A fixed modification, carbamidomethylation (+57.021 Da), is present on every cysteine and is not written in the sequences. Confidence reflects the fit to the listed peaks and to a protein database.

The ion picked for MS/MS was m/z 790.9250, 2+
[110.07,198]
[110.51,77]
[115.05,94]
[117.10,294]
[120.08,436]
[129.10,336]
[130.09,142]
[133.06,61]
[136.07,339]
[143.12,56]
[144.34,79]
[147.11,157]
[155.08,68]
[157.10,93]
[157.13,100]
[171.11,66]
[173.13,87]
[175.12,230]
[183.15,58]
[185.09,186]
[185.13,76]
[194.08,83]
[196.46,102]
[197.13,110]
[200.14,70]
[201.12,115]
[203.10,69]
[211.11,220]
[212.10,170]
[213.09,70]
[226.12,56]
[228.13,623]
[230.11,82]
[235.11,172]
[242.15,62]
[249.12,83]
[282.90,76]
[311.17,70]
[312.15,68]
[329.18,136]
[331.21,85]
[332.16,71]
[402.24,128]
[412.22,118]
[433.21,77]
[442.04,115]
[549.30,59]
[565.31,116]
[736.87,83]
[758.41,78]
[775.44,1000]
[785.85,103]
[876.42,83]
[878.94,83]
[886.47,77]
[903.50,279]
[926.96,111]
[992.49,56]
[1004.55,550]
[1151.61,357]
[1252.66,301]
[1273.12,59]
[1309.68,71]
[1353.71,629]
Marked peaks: {"y(1) +R": 175.12, "y(3) +GV": 331.21, "y(4) +A": 402.24, "y(5) +Y": 565.31, "y(7) +PL": 775.44, "y(8) +Q": 903.50, "y(9) +T": 1004.55, "y(10) +F": 1151.61, "y(11) +T": 1252.66, "y(12) +T": 1353.71, "b(2) +VQ": 228.13, "b(3) +T": 329.18, "y(7)-NH3": 758.41, "y(8)-NH3": 886.47, "b(2)-NH3": 211.11, "b(3)-H2O": 311.17, "b(3)-NH3": 312.15, "b(4)-H2O": 412.22, "a(2)": 200.14, "int. GV-CO": 129.10, "int. GV": 157.10, "int. TT-H2O": 185.09, "int. TT": 203.10, "int. QT-H2O": 212.10, "int. QP": 226.12, "int. QT": 230.11, "int. YA": 235.11, "int. TF": 249.12, "immonium F": 120.08, "immonium Y": 136.07}
Likeliest peptide: VQTTFTQPLYAGVR
Probability correct: 0.99
Other possibilities: none in contention
Mods: none; Mass error: -0.2 ppm; Bonds covered: 10 of 13; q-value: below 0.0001; Neutral mass: 1579.835 Da

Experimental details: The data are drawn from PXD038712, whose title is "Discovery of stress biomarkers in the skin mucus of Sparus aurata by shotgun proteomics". The sample was sourced from Sparus aurata. The sample: material: skin mucus; treatment: hypoxia. The digesting enzyme was trypsin. MS used: Q Exactive.